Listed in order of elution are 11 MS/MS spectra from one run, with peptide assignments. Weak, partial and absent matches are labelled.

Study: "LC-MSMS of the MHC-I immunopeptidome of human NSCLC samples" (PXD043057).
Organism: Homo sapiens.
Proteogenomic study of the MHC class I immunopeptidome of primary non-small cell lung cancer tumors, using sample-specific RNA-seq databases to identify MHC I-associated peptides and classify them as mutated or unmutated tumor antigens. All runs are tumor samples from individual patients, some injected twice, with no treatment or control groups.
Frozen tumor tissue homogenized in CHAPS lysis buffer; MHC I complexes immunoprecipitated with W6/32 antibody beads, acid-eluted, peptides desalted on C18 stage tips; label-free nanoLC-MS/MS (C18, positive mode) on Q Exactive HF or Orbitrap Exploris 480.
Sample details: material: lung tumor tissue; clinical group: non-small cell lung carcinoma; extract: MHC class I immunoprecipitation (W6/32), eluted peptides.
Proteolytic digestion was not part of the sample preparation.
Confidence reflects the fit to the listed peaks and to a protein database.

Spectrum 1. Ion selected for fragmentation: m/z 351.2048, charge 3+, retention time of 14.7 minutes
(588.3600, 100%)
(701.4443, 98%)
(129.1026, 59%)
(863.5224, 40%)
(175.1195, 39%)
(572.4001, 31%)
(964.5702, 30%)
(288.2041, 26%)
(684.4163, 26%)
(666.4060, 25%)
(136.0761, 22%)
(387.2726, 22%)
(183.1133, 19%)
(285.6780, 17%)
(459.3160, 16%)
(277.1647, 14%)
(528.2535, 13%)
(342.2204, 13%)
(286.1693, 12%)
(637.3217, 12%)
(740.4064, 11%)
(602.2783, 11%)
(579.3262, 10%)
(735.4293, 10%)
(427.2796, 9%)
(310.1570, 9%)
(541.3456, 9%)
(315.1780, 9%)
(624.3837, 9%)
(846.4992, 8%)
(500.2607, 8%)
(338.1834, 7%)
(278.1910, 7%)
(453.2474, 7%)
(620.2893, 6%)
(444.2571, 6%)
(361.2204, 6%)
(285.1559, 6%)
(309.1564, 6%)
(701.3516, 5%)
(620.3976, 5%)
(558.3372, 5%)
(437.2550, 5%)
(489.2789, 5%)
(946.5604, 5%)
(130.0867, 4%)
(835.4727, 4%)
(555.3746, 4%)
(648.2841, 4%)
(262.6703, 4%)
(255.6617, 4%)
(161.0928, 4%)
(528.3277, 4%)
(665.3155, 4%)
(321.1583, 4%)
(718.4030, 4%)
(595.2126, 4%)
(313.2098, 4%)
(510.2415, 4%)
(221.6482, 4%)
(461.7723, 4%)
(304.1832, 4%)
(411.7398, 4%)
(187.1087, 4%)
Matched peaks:
  175.1195 y1+ +R
  338.1834 y2+ +Y
  437.2550 y3+ +V
  579.3262 y5+ +AA
  735.4293 y6+ +R
  863.5224 y7+ +K
  964.5702 y8+ +T
  321.1583 y2-NH3+
  718.4030 y6-NH3+
  846.4992 y7-NH3+
  946.5604 y8-H2O+
  161.0928 a2+
  427.2796 int(KRAA)
  136.0761 imm. Y
Suggested sequence: STKRAAVYR [99%]
Chemical formula: C45H78N16O13 | Precursor error: -0.8 ppm | Share of listed intensity explained: 22% | Bonds covered: 7 of 8 | Organism: Homo sapiens

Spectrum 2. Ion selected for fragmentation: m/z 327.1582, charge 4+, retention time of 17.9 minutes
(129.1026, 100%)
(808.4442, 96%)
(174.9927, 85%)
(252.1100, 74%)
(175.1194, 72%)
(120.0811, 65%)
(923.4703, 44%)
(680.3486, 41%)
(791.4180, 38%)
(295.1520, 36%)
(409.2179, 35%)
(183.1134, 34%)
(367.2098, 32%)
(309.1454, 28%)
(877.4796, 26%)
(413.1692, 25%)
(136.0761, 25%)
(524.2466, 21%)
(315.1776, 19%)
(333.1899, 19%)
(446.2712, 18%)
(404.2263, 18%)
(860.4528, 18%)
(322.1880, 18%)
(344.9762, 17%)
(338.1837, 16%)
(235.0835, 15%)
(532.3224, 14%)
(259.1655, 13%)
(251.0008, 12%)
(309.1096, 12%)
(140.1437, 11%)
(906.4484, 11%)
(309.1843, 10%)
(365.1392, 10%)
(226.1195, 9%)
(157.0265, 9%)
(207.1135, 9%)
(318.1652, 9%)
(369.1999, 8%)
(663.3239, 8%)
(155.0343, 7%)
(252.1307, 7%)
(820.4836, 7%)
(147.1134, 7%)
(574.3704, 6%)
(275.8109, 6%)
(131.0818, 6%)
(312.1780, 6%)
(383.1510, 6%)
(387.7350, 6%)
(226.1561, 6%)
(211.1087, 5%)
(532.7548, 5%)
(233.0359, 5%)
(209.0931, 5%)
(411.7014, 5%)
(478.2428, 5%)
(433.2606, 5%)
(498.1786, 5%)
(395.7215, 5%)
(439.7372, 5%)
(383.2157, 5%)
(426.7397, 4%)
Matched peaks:
  175.1194 y1+ +R
  322.1880 y2+ +F
  409.2179 y3+ +S
  524.2466 y4+ +D
  680.3486 y5+ +R
  808.4442 y6+ +K
  923.4703 y7+ +D
  252.1100 b2+ +HN
  383.1510 b3+ +M
  498.1786 b4+ +D
  663.3239 y5-NH3+
  791.4180 y6-NH3+
  395.7215 y6-H2O++
  906.4484 y7-NH3+
  235.0835 b2-NH3+
  365.1392 b3-H2O+
  120.0811 imm. F
Suggested sequence: HNMDKRDSFR [99%]
Chemical formula: C53H84N20O17S | Precursor error: -0.5 ppm | Share of listed intensity explained: 43% | Bonds covered: 8 of 9 | Organism: Homo sapiens

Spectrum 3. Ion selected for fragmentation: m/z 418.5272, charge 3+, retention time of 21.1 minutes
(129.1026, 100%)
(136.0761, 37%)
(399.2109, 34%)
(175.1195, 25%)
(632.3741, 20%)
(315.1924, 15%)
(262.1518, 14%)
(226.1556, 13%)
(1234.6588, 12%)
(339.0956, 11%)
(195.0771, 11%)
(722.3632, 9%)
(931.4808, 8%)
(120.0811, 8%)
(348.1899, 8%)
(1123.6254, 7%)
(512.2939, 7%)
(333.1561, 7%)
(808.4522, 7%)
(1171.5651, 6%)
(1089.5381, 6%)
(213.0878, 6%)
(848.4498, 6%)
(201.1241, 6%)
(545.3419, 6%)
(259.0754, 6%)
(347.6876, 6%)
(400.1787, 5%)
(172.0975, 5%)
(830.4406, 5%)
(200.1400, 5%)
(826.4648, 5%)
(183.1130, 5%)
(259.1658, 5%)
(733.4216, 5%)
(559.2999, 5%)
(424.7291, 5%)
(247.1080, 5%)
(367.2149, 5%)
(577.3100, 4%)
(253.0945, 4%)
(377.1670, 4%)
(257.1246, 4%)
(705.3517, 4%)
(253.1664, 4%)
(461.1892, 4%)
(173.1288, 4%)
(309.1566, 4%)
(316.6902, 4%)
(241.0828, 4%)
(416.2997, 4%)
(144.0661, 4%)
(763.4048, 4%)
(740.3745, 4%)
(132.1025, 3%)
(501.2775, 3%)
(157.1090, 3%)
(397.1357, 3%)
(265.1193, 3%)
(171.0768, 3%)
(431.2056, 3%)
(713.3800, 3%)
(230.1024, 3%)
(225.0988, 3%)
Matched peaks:
  132.1025 y1+ +I
  416.2997 y3+ +RK
  545.3419 y4+ +E
  632.3741 y5+ +S
  316.6902 y5++
  733.4216 y6+ +T
  367.2149 y6++
  848.4498 y7+ +D
  424.7291 y7++
  200.1400 y3-NH3++
  830.4406 y7-H2O+
  931.4808 y8-CH4SO+
  241.0828 b2-H2O+
Suggested sequence: EEM[Oxidation]DTSERKI [90%]
Chemical formula: C49H84N14O22S | Precursor error: -0.6 ppm | Share of listed intensity explained: 14% | Bonds covered: 6 of 9 | Organism: Homo sapiens

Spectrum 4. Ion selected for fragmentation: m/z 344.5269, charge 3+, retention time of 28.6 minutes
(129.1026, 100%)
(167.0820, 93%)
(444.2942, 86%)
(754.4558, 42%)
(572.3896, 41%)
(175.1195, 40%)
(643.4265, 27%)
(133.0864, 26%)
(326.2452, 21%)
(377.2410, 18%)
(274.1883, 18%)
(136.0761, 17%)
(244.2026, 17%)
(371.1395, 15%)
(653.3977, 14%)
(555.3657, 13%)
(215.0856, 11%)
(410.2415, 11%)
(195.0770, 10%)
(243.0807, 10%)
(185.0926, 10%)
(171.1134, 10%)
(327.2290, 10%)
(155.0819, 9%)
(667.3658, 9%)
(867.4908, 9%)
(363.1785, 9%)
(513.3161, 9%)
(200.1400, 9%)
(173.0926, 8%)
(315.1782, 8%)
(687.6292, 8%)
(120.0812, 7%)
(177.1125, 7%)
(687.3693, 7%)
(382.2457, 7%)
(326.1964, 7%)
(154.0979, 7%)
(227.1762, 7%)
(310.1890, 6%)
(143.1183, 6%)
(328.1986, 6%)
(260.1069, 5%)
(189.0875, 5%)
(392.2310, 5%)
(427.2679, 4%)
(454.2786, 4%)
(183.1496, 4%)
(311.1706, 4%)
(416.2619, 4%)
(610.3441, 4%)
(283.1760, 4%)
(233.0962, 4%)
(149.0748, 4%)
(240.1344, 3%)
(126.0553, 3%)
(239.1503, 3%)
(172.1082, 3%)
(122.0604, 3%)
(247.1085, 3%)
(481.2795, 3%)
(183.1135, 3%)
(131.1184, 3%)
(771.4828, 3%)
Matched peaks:
  175.1195 y1+ +R
  274.1883 y2+ +V
  444.2942 y4+ +VA
  572.3896 y5+ +K
  643.4265 y6+ +A
  771.4828 y7+ +Q
  328.1986 y3-NH3+
  427.2679 y4-NH3+
  555.3657 y5-NH3+
  754.4558 y7-NH3+
  243.0807 b2-H2O+
  371.1395 b3-H2O+
  233.0962 a2+
Suggested sequence: EMQAKVAVR [99%]
Chemical formula: C43H78N14O13S | Precursor error: -0.5 ppm | Share of listed intensity explained: 35% | Bonds covered: 6 of 8 | Organism: Homo sapiens

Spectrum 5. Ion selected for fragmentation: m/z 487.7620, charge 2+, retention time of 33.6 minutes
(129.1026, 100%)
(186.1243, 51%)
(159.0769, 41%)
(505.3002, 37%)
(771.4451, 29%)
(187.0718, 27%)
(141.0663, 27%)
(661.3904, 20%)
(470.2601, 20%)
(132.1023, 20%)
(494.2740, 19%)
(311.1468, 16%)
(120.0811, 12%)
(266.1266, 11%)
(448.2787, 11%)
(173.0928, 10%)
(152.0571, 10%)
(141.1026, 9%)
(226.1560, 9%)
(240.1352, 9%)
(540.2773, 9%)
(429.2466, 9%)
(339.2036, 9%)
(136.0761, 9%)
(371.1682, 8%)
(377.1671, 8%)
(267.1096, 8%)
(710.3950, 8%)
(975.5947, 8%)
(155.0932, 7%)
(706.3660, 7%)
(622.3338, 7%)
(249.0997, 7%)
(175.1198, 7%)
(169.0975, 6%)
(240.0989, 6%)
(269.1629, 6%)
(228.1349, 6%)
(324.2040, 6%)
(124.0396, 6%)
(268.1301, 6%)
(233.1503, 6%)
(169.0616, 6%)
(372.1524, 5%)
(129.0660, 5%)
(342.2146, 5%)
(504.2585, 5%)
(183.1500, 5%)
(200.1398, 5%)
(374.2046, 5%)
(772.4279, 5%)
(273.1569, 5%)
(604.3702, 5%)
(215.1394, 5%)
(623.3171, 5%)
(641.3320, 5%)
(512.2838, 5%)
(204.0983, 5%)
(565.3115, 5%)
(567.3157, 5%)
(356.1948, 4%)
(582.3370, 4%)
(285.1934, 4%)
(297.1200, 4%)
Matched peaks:
  132.1023 y1+ +I
  269.1629 y2+ +H
  266.1266 b2+ +HQ
  706.3660 b6+
  249.0997 b2-NH3+
Suggested sequence: HQVQVNHI [35%] / KASSLESGVP [15%] / something unlisted [50%]
More than one sequence is compatible with the scan.

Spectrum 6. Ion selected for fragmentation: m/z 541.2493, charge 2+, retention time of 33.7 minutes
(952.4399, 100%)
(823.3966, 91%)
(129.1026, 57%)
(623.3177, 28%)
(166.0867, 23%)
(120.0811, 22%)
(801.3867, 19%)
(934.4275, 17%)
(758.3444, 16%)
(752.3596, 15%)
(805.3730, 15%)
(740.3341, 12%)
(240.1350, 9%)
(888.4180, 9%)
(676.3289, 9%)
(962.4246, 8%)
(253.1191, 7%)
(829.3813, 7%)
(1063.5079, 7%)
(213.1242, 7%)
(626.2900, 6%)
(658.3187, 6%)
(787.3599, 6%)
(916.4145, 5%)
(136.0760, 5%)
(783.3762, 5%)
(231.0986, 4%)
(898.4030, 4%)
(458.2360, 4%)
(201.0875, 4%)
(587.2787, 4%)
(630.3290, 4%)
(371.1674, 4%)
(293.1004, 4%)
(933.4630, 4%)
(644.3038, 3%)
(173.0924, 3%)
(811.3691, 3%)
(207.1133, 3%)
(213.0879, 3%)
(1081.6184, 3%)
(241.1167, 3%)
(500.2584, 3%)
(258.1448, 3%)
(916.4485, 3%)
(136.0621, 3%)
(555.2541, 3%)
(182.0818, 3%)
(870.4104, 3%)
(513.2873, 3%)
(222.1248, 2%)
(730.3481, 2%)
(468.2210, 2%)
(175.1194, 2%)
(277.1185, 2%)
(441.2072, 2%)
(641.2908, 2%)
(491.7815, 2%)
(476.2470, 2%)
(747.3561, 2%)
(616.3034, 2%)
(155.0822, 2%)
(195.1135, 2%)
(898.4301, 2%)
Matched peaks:
  166.0867 y1+ +F
  253.1191 y2+ +S
  644.3038 b6+
  758.3444 b7+ +N
  829.3813 b8+ +A
  916.4145 b9+ +S
  468.2210 b4-H2O+
  555.2541 b5-H2O+
  626.2900 b6-H2O+
  740.3341 b7-H2O+
  811.3691 b8-H2O+
  898.4030 b9-H2O+
  231.0986 a2+
  616.3034 a6+
  730.3481 a7+
  801.3867 a8+
  888.4180 a9+
  173.0924 int(EA-CO)
  201.0875 int(EA)
  120.0811 imm. F
Suggested sequence: EEARSANASF [99%]
Chemical formula: C44H68N14O18 | Precursor error: +0.4 ppm | Share of listed intensity explained: 25% | Bonds covered: 4 of 9 | Organism: Homo sapiens

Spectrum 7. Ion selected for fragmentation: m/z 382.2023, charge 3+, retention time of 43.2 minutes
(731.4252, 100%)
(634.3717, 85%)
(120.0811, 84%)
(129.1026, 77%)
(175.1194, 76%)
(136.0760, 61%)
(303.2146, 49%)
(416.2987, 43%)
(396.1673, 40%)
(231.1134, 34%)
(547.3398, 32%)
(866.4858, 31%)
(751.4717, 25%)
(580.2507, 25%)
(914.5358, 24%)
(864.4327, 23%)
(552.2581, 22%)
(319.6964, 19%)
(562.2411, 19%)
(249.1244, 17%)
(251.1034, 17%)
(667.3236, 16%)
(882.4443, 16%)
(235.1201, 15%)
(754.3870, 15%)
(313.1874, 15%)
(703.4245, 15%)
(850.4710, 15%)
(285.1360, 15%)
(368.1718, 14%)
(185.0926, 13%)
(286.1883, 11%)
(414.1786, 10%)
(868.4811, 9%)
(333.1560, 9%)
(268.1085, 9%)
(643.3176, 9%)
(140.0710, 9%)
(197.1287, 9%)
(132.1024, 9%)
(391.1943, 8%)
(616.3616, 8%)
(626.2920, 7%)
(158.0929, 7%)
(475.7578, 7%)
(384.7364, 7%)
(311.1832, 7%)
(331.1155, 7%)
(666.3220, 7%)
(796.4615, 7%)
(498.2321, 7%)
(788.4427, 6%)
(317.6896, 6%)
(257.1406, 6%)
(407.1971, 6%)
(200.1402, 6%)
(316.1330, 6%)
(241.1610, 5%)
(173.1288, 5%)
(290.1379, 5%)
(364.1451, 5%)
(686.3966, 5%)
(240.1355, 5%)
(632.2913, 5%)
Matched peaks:
  175.1194 y1+ +R
  303.2146 y2+ +K
  416.2987 y3+ +I
  547.3398 y4+ +M
  634.3717 y5+ +S
  317.6896 y5++
  731.4252 y6+ +P
  868.4811 y7+ +H
  414.1786 b3+ +EFH
  158.0929 y1-NH3+
  286.1883 y2-NH3+
  200.1402 y3-NH3++
  616.3616 y5-H2O+
  850.4710 y7-H2O+
  396.1673 b3-H2O+
  580.2507 b5-H2O+
  249.1244 a2+
  185.0926 int(PS)
  235.1201 int(HP)
  257.1406 int(FH-CO)
  285.1360 int(FH)
  316.1330 int(PSM)
  120.0811 imm. F
Suggested sequence: EFHPSMIKR [99%]
Chemical formula: C51H81N15O13S | Precursor error: -0.7 ppm | Share of listed intensity explained: 53% | Bonds covered: 7 of 8 | Organism: Homo sapiens

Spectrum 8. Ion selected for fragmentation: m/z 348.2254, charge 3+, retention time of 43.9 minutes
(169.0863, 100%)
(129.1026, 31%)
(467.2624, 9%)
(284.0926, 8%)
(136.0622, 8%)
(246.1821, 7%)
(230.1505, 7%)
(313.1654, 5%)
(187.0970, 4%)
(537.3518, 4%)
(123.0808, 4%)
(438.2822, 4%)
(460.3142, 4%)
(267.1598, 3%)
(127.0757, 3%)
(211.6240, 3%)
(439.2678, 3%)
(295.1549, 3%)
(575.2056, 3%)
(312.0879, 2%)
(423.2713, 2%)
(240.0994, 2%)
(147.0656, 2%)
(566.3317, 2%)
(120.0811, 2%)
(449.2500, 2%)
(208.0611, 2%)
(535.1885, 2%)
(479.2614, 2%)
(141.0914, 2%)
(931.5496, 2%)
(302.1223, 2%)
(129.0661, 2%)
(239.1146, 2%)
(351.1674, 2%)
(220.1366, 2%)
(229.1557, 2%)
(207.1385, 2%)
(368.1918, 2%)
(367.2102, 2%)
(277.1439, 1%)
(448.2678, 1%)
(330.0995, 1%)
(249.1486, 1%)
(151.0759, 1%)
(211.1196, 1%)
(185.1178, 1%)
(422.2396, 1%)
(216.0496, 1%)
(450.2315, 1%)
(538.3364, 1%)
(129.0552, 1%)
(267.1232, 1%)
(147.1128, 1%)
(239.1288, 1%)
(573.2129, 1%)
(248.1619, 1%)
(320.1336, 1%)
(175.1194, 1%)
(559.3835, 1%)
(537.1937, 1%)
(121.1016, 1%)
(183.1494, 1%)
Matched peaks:
  246.1821 y2+ +KV
  460.3142 y4+ +IT
  559.3835 y5+ +V
  229.1557 y2-NH3+
  239.1146 b2-H2O+
  240.0994 b2-NH3+
  367.2102 b3-H2O+
  368.1918 b3-NH3+
  467.2624 b4-NH3+
  566.3317 b5-NH3+
Suggested sequence: QQKVVITKV [90%]
Chemical formula: C47H87N13O13 | Precursor error: -0.2 ppm | Share of listed intensity explained: 12% | Bonds covered: 3 of 8

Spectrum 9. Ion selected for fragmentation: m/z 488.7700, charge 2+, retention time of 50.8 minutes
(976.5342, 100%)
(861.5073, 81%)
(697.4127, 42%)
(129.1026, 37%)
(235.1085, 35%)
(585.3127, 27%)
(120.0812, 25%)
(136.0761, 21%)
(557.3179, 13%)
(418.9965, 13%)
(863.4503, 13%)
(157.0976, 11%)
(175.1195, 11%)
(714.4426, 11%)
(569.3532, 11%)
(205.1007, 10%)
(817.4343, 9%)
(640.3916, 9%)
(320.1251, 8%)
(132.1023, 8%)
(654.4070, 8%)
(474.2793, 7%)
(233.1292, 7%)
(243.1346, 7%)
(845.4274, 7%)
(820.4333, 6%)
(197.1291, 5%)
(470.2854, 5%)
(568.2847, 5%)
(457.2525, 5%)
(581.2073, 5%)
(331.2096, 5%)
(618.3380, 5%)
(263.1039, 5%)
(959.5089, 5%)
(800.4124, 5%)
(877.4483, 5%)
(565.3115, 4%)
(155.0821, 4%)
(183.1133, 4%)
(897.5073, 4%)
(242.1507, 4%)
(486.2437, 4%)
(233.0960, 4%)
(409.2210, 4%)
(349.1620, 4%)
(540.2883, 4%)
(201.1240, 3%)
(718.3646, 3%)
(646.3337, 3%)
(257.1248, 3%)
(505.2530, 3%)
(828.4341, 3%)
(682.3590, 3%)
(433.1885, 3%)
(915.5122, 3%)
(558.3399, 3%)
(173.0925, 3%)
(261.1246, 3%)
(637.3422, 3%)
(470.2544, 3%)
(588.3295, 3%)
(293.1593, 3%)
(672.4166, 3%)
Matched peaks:
  175.1195 y1+ +R
  331.2096 y3+ +VG
  714.4426 y7+
  861.5073 y8+ +F
  263.1039 b2+ +DF
  320.1251 b3+ +G
  646.3337 b6+ +AVR
  470.2854 y4-NH3+
  569.3532 y5-NH3+
  640.3916 y6-NH3+
  697.4127 y7-NH3+
  235.1085 a2+
  618.3380 a6+
  976.5342 p+
  120.0812 imm. F
Suggested sequence: DFGAVRVGR [99%]
Chemical formula: C42H69N15O12 | Precursor error: +0.4 ppm | Share of listed intensity explained: 52% | Bonds covered: 5 of 8 | Organism: Homo sapiens

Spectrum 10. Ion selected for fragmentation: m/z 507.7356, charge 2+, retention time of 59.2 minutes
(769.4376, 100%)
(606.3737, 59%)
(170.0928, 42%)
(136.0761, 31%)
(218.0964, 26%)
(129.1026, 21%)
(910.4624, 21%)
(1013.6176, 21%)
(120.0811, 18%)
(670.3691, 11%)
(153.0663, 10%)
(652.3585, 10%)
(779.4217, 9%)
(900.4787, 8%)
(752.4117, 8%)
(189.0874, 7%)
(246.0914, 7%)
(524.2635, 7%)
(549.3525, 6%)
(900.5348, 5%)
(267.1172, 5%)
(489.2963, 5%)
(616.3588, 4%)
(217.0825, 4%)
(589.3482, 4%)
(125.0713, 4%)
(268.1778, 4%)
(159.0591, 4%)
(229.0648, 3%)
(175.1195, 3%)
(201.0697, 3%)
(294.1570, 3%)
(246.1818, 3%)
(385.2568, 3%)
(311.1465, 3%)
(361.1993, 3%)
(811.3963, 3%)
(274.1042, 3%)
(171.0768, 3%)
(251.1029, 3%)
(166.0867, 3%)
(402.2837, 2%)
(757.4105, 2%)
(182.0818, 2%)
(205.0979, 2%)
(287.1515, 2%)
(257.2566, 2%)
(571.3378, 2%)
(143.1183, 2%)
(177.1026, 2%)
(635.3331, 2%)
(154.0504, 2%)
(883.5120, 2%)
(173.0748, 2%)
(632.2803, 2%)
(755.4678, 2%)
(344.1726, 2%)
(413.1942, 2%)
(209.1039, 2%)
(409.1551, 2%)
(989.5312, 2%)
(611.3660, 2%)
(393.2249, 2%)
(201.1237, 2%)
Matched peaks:
  205.0979 y1+ +W
  413.1942 y3+ +HA
  217.0825 b2+ +SE
  274.1042 b3+ +G
  189.0874 a2+
Suggested sequence: SEGISQHAW [75%] / something unlisted [25%]

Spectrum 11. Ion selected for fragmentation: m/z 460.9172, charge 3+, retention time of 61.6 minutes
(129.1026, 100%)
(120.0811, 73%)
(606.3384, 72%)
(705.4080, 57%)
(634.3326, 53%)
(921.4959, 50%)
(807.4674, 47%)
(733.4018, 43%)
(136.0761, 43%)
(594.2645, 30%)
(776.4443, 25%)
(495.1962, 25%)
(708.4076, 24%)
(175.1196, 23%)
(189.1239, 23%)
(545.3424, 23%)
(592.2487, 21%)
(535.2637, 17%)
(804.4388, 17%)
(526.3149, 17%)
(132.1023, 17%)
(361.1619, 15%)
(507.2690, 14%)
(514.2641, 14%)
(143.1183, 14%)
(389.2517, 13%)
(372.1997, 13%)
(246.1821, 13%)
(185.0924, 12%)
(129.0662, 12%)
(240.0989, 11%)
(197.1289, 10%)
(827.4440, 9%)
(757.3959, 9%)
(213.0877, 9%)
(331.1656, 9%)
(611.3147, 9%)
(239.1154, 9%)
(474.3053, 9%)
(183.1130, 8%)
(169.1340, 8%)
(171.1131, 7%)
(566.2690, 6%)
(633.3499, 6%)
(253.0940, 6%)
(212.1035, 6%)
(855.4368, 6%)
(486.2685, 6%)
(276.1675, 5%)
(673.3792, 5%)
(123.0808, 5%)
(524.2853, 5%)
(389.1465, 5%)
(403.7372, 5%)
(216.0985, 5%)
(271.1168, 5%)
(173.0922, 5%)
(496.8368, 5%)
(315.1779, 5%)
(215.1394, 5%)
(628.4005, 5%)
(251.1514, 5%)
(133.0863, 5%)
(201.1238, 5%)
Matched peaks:
  175.1196 y1+ +R
  276.1675 y2+ +T
  389.2517 y3+ +L
  526.3149 y4+ +H
  673.3792 y5+ +F
  514.2641 b4+
  611.3147 b5+ +P
  855.4368 b7+ +PF
  201.1238 a2+
  486.2685 a4+
  827.4440 a7+
  120.0811 imm. F
Suggested sequence: EVREPPFHLTR [90%]
Chemical formula: C62H97N19O17 | Precursor error: -0.9 ppm | Share of listed intensity explained: 16% | Bonds covered: 7 of 10 | Organism: Homo sapiens